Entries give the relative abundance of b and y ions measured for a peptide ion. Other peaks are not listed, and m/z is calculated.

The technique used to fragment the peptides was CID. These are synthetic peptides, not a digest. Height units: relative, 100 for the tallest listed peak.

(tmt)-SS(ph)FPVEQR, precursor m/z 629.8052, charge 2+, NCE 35
(303.178, 65) (y2)
(317.202, 8) (b1)
(432.220, 7) (y3)
(484.201, 15) (b2)
(531.289, 2) (y4)
(631.269, 2) (b3)
(728.322, 1) (b4)
(775.410, 100) (y6)
(827.390, 13) (b5)
(942.408, 2) (y7)
(956.433, 43) (b6)
(1084.491, 8) (b7)

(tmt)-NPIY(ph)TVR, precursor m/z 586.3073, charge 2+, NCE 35
(175.119, 10) (y1)
(274.187, 5) (y2)
(344.213, 67) (b1)
(375.235, 5) (y3)
(414.704, 4) (y6^2)
(441.266, 9) (b2)
(554.350, 26) (b3)
(618.265, 7) (y4)
(731.349, 3) (y5)
(797.380, 13) (b4)
(828.402, 100) (y6)
(898.427, 9) (b5)
(997.496, 23) (b6)

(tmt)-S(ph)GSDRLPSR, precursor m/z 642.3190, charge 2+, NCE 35
(262.151, 2) (y2)
(314.698, 2) (y5^2)
(359.204, 19) (y3)
(372.212, 1) (y6^2)
(397.169, 11) (b1)
(415.728, 2) (y7^2)
(444.238, 5) (y8^2)
(454.190, 7) (b2)
(463.221, 2) (b6^2)
(472.288, 28) (y4)
(511.747, 3) (b7^2)
(541.222, 5) (b3)
(555.263, 9) (b8^2)
(628.389, 100) (y5)
(656.249, 49) (b4)
(743.416, 5) (y6)
(812.350, 8) (b5)
(830.448, 2) (y7)
(887.469, 17) (y8)
(925.434, 12) (b6)
(1022.487, 2) (b7)
(1109.519, 5) (b8)

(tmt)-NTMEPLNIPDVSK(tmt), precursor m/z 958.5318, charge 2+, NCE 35
(344.213, 6) (b1)
(376.276, 7) (y1)
(444.274, 1) (y6^2)
(445.261, 11) (b2)
(463.308, 12) (y2)
(557.837, 2) (y8^2)
(562.376, 49) (y3)
(576.301, 16) (b3)
(677.403, 18) (y4)
(705.344, 77) (b4)
(736.405, 2) (y11^2)
(774.456, 100) (y5)
(802.397, 5) (b5)
(887.540, 21) (y6)
(915.481, 11) (b6)
(1001.583, 14) (y7)
(1029.524, 35) (b7)
(1114.667, 7) (y8)
(1142.608, 54) (b8)
(1211.720, 69) (y9)
(1340.762, 8) (y10)
(1354.687, 24) (b10)
(1453.756, 5) (b11)
(1471.803, 6) (y11)
(1540.788, 2) (b12)
(1572.850, 4) (y12)

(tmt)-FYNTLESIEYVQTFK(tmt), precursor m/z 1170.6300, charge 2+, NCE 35
(376.276, 26) (y1)
(377.239, 18) (b1)
(523.344, 28) (y2)
(540.302, 20) (b2)
(624.392, 42) (y3)
(628.858, 2) (y8^2)
(654.345, 27) (b3)
(672.374, 1) (y9^2)
(736.895, 9) (y10^2)
(752.450, 50) (y4)
(755.393, 41) (b4)
(851.519, 39) (y5)
(868.477, 38) (b5)
(900.983, 3) (y13^2)
(997.519, 100) (b6)
(1014.582, 64) (y6)
(1084.551, 44) (b7)
(1143.625, 82) (y7)
(1197.635, 19) (b8)
(1256.709, 32) (y8)
(1326.678, 62) (b9)
(1343.741, 80) (y9)
(1472.783, 49) (y10)
(1489.741, 34) (b10)
(1585.867, 22) (y11)
(1588.810, 34) (b11)
(1686.915, 16) (y12)
(1716.868, 17) (b12)
(1800.958, 18) (y13)
(1817.916, 4) (b13)
(1964.021, 12) (y14)
(1964.984, 10) (b14)

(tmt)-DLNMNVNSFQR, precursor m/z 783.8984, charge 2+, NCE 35
(303.178, 5) (y2)
(345.197, 100) (b1)
(432.720, 4) (y7^2)
(450.246, 11) (y3)
(458.281, 37) (b2)
(498.240, 2) (y8^2)
(537.278, 20) (y4)
(555.261, 10) (y9^2)
(572.324, 67) (b3)
(611.803, 4) (y10^2)
(651.321, 42) (y5)
(703.365, 59) (b4)
(750.389, 37) (y6)
(817.408, 85) (b5)
(864.432, 63) (y7)
(916.476, 90) (b6)
(995.473, 56) (y8)
(1030.519, 57) (b7)
(1109.516, 77) (y9)
(1117.551, 34) (b8)
(1222.600, 98) (y10)
(1264.619, 21) (b9)
(1392.678, 43) (b10)

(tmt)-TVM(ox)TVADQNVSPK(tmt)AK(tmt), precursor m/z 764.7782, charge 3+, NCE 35
(331.218, 9) (b1)
(376.276, 20) (y1)
(402.789, 14) (y3^2)
(430.286, 11) (b2)
(447.313, 11) (y2)
(451.315, 59) (y4^2)
(494.831, 49) (y5^2)
(544.366, 19) (y6^2)
(577.322, 9) (b3)
(601.387, 11) (y7^2)
(665.416, 100) (y8^2)
(678.369, 9) (b4)
(722.930, 13) (y9^2)
(758.448, 7) (y10^2)
(777.438, 17) (b5)
(804.571, 4) (y3)
(807.983, 13) (y11^2)
(848.475, 14) (b6)
(858.506, 14) (y12^2)
(901.624, 63) (y4)
(923.511, 9) (b13^2)
(932.024, 7) (y13^2)
(959.029, 19) (b14^2)
(963.502, 54) (b7)
(981.558, 13) (y14^2)
(988.656, 63) (y5)
(1087.724, 7) (y6)
(1091.560, 7) (b8)
(1201.767, 3) (y7)
(1205.603, 7) (b9)
(1304.672, 9) (b10)
(1391.704, 7) (b11)
(1515.890, 1) (y10)

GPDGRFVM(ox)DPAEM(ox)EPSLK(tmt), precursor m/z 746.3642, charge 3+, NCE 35
(337.226, 12) (y4^2)
(376.276, 18) (y1)
(401.747, 3) (y5^2)
(438.705, 1) (b8^2)
(475.265, 4) (y6^2)
(483.231, 1) (b5)
(489.360, 9) (y2)
(496.219, 1) (b9^2)
(539.786, 3) (y7^2)
(544.745, 3) (b10^2)
(575.305, 5) (y8^2)
(576.392, 10) (y3)
(580.264, 5) (b11^2)
(623.831, 37) (y9^2)
(630.299, 3) (b6)
(644.785, 15) (b12^2)
(673.445, 100) (y4)
(681.345, 14) (y10^2)
(718.303, 40) (b13^2)
(729.368, 12) (b7)
(754.862, 1) (y11^2)
(782.824, 72) (b14^2)
(802.487, 13) (y5)
(804.397, 3) (y12^2)
(831.350, 4) (b15^2)
(874.866, 5) (b16^2)
(876.403, 10) (b8)
(877.931, 5) (y13^2)
(931.408, 13) (b17^2)
(949.523, 10) (y6)
(955.981, 1) (y14^2)
(984.492, 4) (y15^2)
(991.430, 26) (b9)
(1042.005, 9) (y16^2)
(1078.565, 4) (y7)
(1088.483, 1) (b10)
(1149.602, 1) (y8)
(1159.520, 4) (b11)
(1288.563, 5) (b12)
(1435.598, 1) (b13)
(1564.641, 4) (b14)

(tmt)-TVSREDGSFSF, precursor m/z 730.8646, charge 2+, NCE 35
(253.118, 4) (y2)
(331.218, 5) (b1)
(400.187, 3) (y3)
(401.735, 8) (b5^2)
(430.286, 7) (b2)
(459.248, 100) (b6^2)
(472.709, 2) (y8^2)
(487.219, 4) (y4)
(516.225, 2) (y9^2)
(517.318, 4) (b3)
(531.275, 12) (b8^2)
(544.240, 5) (y5)
(565.759, 19) (y10^2)
(604.809, 17) (b9^2)
(648.325, 94) (b10^2)
(659.267, 5) (y6)
(673.419, 26) (b4)
(802.462, 3) (b5)
(917.489, 8) (b6)
(944.411, 2) (y8)
(1031.443, 6) (y9)
(1061.542, 3) (b8)
(1130.511, 7) (y10)
(1208.611, 3) (b9)

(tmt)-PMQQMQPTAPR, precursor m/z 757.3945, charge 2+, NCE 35
(272.172, 9) (y2)
(343.209, 3) (y3)
(444.257, 3) (y4)
(458.263, 21) (b2)
(541.309, 59) (y5)
(586.322, 24) (b3)
(669.368, 21) (y6)
(714.381, 44) (b4)
(800.408, 26) (y7)
(845.421, 38) (b5)
(928.467, 26) (y8)
(973.480, 100) (b6)
(1056.526, 29) (y9)
(1171.580, 18) (b8)
(1187.566, 12) (y10)
(1242.617, 29) (b9)
(1339.670, 15) (b10)

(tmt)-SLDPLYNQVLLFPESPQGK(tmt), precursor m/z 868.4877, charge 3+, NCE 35
(317.202, 2) (b1)
(329.708, 1) (y4^2)
(376.276, 23) (y1)
(433.297, 4) (y2)
(486.272, 20) (y7^2)
(545.313, 5) (b3)
(559.806, 8) (y8^2)
(561.356, 3) (y3)
(616.348, 3) (y9^2)
(642.366, 3) (b4)
(658.409, 19) (y4)
(672.890, 5) (y10^2)
(722.424, 3) (y11^2)
(745.441, 12) (y5)
(755.450, 7) (b5)
(786.453, 3) (y12^2)
(843.475, 11) (y13^2)
(918.513, 7) (b6)
(971.536, 100) (y7)
(981.549, 1) (y15^2)
(1032.556, 1) (b7)
(1118.604, 18) (y8)
(1144.130, 2) (y18^2)
(1160.615, 3) (b8)
(1231.688, 4) (y9)
(1259.683, 5) (b9)
(1344.772, 1) (y10)
(1372.767, 1) (b10)
(1485.851, 4) (b11)
(1632.920, 4) (b12)

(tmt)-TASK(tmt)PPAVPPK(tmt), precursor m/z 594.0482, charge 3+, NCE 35
(237.168, 1) (y2^2)
(285.694, 7) (y3^2)
(331.218, 4) (b1)
(376.276, 36) (y1)
(402.255, 5) (b2)
(423.776, 37) (b4^2)
(467.800, 9) (y7^2)
(472.302, 7) (b5^2)
(473.328, 15) (y2)
(489.287, 5) (b3)
(520.829, 3) (b6^2)
(556.347, 100) (b7^2)
(570.381, 76) (y3)
(605.882, 74) (b8^2)
(646.429, 3) (y8^2)
(654.408, 5) (b9^2)
(669.450, 16) (y4)
(689.945, 9) (y9^2)
(702.934, 4) (b10^2)
(725.463, 11) (y10^2)
(740.487, 8) (y5)
(837.540, 3) (y6)
(846.545, 9) (b4)
(934.592, 10) (y7)
(1210.756, 7) (b8)

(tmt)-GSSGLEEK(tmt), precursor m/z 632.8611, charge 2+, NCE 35
(287.192, 24) (b1)
(374.224, 18) (b2)
(376.276, 100) (y1)
(446.253, 3) (y6^2)
(461.256, 29) (b3)
(489.769, 11) (y7^2)
(505.318, 86) (y2)
(518.277, 36) (b4)
(747.445, 13) (y4)
(760.404, 94) (b6)
(804.466, 35) (y5)
(889.446, 74) (b7)
(891.498, 29) (y6)
(978.531, 21) (y7)